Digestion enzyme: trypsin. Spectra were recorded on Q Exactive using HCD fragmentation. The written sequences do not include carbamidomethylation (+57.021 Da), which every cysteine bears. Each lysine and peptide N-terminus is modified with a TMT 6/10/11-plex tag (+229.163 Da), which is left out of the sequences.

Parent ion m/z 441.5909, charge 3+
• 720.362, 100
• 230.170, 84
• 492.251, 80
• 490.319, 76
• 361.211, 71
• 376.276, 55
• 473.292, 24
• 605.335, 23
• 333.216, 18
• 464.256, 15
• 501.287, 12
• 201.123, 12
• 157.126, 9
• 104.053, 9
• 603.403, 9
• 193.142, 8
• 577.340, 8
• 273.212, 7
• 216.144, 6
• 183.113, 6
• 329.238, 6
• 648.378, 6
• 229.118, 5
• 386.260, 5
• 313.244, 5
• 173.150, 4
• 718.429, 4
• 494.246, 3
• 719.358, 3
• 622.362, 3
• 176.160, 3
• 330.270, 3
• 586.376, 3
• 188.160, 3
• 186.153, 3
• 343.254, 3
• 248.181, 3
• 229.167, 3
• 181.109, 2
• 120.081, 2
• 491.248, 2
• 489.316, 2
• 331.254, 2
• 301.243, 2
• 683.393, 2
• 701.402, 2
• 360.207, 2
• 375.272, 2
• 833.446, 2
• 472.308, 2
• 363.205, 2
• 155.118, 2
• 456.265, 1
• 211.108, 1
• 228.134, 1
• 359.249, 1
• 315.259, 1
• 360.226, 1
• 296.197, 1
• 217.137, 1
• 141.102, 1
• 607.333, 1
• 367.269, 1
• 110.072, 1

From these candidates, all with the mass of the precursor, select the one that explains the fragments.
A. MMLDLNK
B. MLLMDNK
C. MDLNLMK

A

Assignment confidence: 0.99
Assignments:
376.276 y1
490.319 y2
603.403 y3
718.429 y4
361.211 b1
492.251 b2
605.335 b3
720.362 b4
833.446 b5
359.249 y1-17
472.308 y2-18
473.292 y2-17
586.376 y3-17
701.402 y4-17
333.216 a1
464.256 a2
577.340 a3
201.123 int. LD-28
228.134 int. LN
229.118 int. LD
104.053 M immonium
230.170 tag ion